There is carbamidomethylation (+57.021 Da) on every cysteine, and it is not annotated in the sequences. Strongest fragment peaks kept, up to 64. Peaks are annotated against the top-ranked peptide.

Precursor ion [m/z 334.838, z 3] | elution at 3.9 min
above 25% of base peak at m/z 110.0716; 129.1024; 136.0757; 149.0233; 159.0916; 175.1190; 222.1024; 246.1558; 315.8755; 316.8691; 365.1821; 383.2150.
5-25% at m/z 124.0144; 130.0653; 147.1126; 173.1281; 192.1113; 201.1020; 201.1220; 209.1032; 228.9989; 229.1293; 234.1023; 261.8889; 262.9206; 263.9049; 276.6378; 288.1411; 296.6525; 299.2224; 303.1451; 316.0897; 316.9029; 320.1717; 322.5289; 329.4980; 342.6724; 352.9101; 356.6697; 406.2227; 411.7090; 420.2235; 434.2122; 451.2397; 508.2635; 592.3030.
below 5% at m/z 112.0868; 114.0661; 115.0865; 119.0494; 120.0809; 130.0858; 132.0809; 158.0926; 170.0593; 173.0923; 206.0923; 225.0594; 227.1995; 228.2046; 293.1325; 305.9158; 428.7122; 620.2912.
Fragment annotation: 175.1190 is y1+; 246.1558 is y2+; 383.2150 is y3+; 192.1113 is y3++; 420.2235 is y6++; 320.1717 is b2+; 434.2122 is b3+; 620.2912 is b4+; 158.0926 is y1-NH3+; 229.1293 is y2-NH3+; 276.6378 is y4-NH3++; 411.7090 is y6-NH3++; 303.1451 is b2-NH3+; 406.2227 is a3+; 592.3030 is a4+; 209.1032 is HA internal; 110.0716 is imm. H; 112.0868 is imm. R-NH3; 136.0757 is imm. Y; 159.0916 is imm. W
Sequence: YRNWHAR (confidence 0.99)
Modified residues: none
Calculated monoisotopic mass: 1001.4944 Da
Matched intensity: 50%
Precursor neutral mass: 1001.492 Da
Residues whose order the peaks leave open: none

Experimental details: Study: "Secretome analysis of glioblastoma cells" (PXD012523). The sample originates from Homo sapiens. The sample: strain: LN308 glioblastoma cell line; material: conditioned medium (secretome); medium: serum-free DMEM; extract: ethanol-precipitated proteins, tryptic digest. Digestion enzyme: trypsin. The measurements used Q Exactive as the mass spectrometer and HCD for fragmentation.